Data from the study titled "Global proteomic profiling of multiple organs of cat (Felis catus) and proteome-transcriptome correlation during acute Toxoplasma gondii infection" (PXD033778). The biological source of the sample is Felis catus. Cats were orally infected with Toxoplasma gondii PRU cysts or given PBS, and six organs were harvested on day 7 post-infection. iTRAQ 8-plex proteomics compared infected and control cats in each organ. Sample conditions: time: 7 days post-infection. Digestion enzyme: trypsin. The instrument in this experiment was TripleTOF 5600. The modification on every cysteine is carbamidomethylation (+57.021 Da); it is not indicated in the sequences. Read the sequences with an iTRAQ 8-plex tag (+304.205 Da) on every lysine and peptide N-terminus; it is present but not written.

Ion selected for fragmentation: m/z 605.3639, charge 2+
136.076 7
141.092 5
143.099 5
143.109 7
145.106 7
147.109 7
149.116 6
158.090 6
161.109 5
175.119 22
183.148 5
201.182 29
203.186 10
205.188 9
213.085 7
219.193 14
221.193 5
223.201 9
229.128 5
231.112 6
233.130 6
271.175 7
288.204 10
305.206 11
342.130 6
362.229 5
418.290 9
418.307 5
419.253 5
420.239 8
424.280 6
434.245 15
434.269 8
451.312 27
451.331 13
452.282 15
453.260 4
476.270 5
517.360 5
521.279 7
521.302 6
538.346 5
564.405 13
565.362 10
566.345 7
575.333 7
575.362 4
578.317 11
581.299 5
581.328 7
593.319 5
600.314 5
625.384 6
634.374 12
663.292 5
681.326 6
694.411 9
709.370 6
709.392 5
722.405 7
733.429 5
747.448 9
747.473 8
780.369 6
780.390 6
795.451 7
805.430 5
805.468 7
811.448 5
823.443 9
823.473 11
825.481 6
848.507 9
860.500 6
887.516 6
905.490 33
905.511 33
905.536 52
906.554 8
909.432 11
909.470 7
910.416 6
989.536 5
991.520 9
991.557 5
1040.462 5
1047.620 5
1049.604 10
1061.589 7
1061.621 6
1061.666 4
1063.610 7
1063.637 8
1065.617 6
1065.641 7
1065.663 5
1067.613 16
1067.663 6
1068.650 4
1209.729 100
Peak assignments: 175.12 (y1 +R), 288.20 (y2 +L), 848.51 (y8), 362.23 (b1 +G), 419.25 (b2 +G), 476.27 (b3 +G), 722.41 (b5 +VF), 823.47 (b6 +T), 158.09 (y1-NH3), 271.18 (y2-NH3), 1209.73 (precursor)
Candidate sequences:
* GGGVFTVLR | 90%
Mods: only the fixed ones
Elemental formula: C48[13C]7H92N15[15N]O14
Calculated mass: 1208.7184 Da
Share of listed intensity explained: 19%
Protein match: UPAR/Ly6 domain-containing protein (CD177, A0ABI7Z378)
Stretches of unproven order: V4-F5